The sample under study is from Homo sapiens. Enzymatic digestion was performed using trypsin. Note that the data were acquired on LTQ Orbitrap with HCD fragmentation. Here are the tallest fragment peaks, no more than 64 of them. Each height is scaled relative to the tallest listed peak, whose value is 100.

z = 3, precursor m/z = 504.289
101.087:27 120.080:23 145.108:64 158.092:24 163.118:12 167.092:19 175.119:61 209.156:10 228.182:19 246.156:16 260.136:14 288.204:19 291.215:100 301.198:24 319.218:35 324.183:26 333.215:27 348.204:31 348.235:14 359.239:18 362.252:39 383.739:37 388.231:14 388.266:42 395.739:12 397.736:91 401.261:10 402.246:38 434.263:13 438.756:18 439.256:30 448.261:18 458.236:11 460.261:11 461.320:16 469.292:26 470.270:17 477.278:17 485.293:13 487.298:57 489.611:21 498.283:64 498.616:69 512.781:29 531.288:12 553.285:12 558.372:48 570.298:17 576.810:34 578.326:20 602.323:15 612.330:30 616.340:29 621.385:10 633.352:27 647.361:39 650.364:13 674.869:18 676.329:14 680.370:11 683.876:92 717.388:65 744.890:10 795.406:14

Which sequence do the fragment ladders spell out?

Charge 3+ and m/z 504.289 put the neutral mass of the precursor at 1509.845 Da.

Reading the y ions from the C-terminus, with water plus a proton (19.018) as the start:
y1 175.119: +156.101 = R
y2 288.204: +113.085 = L/I
y3 359.239: +71.035 = A
y4 487.298: +128.059 = Q
y5 616.340: +129.042 = E
y6 717.388: +101.048 = T
From: last y ion; to: whole peptide (MH+); difference: 793.46 = an unassigned stretch

Combined: [793.46]TEQALR. These steps give only the mass of each gap. Any L could be I.

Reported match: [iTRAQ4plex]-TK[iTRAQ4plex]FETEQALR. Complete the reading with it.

The gap of 793.46 is [iTRAQ4plex]-TK[iTRAQ4plex]FE, calculated 793.458.
Its calculated mass is 1509.839 Da, and the precursor gives 1509.845.

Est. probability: 99%
Assigned peaks:
- F immonium, 120.080
- intact tag, 145.108
- y1-NH3, 158.092
- y1, 175.119
- b1, 246.156
- y2, 288.204
- b3++, 333.215
- y3, 359.239
- b4++, 397.736
- b5-H2O++, 439.256
- b5++, 448.261
- y4-NH3, 470.270
- y4, 487.298
- prec-H2O+++, 498.283
- prec-NH3+++, 498.616
- b6++, 512.781
- b7++, 576.810
- b8++, 612.330
- y5, 616.340
- y9++, 633.352
- int K[iTRAQ4plex]FET, 650.364
- y6, 717.388